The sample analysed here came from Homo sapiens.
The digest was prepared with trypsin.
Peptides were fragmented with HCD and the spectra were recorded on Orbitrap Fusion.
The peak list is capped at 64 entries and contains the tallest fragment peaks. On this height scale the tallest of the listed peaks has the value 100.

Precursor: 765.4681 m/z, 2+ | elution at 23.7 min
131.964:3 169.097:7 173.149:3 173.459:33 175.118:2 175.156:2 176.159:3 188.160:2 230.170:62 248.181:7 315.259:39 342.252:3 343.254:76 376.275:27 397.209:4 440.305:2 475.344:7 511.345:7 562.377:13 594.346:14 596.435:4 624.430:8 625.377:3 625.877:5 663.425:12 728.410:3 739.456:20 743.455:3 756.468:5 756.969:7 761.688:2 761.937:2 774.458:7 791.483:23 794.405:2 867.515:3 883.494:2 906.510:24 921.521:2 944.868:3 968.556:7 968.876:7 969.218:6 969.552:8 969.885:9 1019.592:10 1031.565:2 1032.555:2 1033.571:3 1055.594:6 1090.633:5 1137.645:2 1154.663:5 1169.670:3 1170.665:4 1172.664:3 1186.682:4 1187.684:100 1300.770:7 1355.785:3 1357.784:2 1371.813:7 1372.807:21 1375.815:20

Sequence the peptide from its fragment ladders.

The neutral mass calculated from the precursor m/z 765.4681 and charge 2+ is 1528.922 Da.

For the y series, read from the C-terminus and start from water plus a proton (19.018):
y1 376.275: +357.257 = K(+229.16)
y2 475.344: +99.069 = V
y3 562.377: +87.033 = S
y4 663.425: +101.048 = T
y5 791.483: +128.058 = Q
y6 906.510: +115.027 = D
y7 1019.592: +113.082 = L/I
y8 1090.633: +71.041 = A
y9 1187.684: +97.051 = P
Taking the last y ion from MH+ leaves 342.24 = L/I with the terminal +229.16

b ladder, starting at 1.007 for a proton, read from the N-terminus:
b1 343.254: +342.247 = L/I with the terminal +229.16
b2 440.305: +97.051 = P
b3 511.345: +71.040 = A
b4 624.430: +113.085 = L/I
b5 739.456: +115.026 = D
b6 867.515: +128.059 = Q
b7 968.556: +101.041 = T
b8 1055.594: +87.038 = S
b9 1154.663: +99.069 = V
Spacing between the final b ion and MH+ minus water: 357.26 = K(+229.16)

Assigned peptide [+229.1629]-LPAIDQTSVK[+229.1629], theoretical mass 1528.923 Da. The ladders do not distinguish L from I.

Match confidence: confident
Annotation:
ion	m/z
int. PA	169.097
cleaved tag	230.170
a1+	315.259
b1+	343.254
y1+	376.275
int. PAID	397.209
b2+	440.305
y2+	475.344
b3+	511.345
y3+	562.377
y9++	594.346
a4+	596.435
b4+	624.430
y4+	663.425
b5+	739.456
prec-H2O++	756.468
prec-H2O++ 13C	756.969
y5-NH3+	774.458
y5+	791.483
b6+	867.515
y6+	906.510
b7+	968.556
b7+ 13C	969.552
y7+	1019.592
b8+	1055.594
y8+	1090.633
b9-NH3+	1137.645
b9+	1154.663
y9-H2O+	1169.670
y9-NH3+	1170.665
y9+	1187.684